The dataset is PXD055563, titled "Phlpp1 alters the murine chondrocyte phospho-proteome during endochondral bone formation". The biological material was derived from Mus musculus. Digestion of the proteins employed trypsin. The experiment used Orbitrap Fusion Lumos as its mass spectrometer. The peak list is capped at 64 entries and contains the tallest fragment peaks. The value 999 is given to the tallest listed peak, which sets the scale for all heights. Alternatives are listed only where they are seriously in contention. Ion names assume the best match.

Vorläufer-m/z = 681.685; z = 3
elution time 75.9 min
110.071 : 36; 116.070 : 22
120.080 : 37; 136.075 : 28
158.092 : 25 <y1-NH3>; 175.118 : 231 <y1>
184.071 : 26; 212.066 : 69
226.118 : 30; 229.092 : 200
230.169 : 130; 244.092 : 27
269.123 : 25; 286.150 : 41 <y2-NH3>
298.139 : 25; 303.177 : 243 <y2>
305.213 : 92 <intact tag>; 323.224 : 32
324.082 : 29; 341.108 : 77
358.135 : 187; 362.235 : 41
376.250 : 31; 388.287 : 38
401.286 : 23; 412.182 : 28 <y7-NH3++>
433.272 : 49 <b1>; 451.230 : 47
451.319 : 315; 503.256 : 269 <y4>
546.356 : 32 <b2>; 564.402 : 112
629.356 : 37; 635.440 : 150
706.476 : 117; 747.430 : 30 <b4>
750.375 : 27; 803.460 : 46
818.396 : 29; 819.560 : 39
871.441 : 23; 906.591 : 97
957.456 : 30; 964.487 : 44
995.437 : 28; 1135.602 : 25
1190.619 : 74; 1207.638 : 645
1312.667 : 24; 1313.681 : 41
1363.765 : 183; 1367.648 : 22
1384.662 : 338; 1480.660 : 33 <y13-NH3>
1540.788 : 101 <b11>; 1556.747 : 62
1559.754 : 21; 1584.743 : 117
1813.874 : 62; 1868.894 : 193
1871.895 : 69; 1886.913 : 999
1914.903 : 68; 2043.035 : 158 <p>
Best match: [+304.2071]-QISNLQQSISDAEQR plus a sodium ion in place of a proton (+21.982 Da), site not determined (0.40)
Precursor neutral mass: 2042.033 Da